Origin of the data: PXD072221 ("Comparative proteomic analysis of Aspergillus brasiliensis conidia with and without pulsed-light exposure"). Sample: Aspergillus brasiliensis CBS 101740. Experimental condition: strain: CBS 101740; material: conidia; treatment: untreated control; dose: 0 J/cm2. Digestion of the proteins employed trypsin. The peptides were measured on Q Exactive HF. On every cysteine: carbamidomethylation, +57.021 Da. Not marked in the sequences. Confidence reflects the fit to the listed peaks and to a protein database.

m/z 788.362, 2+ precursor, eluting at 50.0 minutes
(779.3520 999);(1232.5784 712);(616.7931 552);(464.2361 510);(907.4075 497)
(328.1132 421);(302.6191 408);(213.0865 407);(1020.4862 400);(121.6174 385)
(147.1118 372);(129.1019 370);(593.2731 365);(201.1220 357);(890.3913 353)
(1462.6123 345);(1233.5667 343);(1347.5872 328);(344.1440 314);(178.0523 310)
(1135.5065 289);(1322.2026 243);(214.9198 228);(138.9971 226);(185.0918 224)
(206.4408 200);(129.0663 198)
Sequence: IDDPDLQWETSEK
How sure: confident
Not ruled out: none close
Modifications: none
Calculated monoisotopic mass: 1574.7100 Da
Backbone bonds with an ion: 10 of 12
Protein: Uncharacterized protein (ASPBRDRAFT_191808, A0A1L9UV60)
Organism: Aspergillus brasiliensis
Neutral mass: 1574.709 Da
Order taken from the database: T10-E12
Marked peaks:
(779.3520 999) (y_6);(1232.5784 712) (y_10);(616.7931 552) (y_10^2);(464.2361 510) (y_4);(907.4075 497) (y_7)
(328.1132 421) (int DDP);(302.6191 408) (none);(213.0865 407) (int DP);(1020.4862 400) (y_8);(121.6174 385) (none)
(147.1118 372) (y_1);(129.1019 370) (y_1-H2O);(593.2731 365) (y_5);(201.1220 357) (a_2);(890.3913 353) (y_7-NH3)
(1462.6123 345) (y_12);(1233.5667 343) (none);(1347.5872 328) (y_11);(344.1440 314) (b_3);(178.0523 310) (none)
(1135.5065 289) (y_9);(1322.2026 243) (none);(214.9198 228) (none);(138.9971 226) (none);(185.0918 224) (int DP-CO)
(206.4408 200) (none);(129.0663 198) (none)